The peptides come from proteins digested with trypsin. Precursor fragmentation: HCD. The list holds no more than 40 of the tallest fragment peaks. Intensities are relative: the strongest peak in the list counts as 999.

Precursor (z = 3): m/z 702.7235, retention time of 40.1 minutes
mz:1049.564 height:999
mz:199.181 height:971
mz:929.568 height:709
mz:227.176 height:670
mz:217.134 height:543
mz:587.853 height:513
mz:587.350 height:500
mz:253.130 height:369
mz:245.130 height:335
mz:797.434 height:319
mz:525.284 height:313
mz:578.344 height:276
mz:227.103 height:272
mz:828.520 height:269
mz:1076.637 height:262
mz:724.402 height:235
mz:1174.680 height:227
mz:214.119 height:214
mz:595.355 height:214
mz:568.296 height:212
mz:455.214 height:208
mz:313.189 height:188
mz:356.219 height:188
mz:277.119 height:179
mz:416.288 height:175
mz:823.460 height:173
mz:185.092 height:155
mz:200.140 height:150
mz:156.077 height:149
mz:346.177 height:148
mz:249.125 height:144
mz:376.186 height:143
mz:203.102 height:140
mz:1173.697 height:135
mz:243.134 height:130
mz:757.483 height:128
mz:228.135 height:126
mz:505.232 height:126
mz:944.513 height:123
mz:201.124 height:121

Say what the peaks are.
y1	156.077
a2	199.181
b2	227.176
y2	253.130
internal VVN	313.189
b3	356.219
internal FEV	376.186
internal PEVE	455.214
internal EFEV	505.232
y9^2	525.284
internal PEVEI	568.296
y5	595.355
y6	724.402
y7	823.460
b8	944.513
y9	1049.564

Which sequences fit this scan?
LLEFEVVNIPEVEITKPH
Conf.: 99%

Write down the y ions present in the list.
y1, y2, y5, y6, y7 and y9.

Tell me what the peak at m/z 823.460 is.
The peak at m/z 823.460 is assigned to y7, which represents the last 7 residues (VEITKPH), charge 1+.

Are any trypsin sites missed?
No.

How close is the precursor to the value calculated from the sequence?
The calculated m/z equals 702.7209; accordingly, the error equals +3.7 ppm.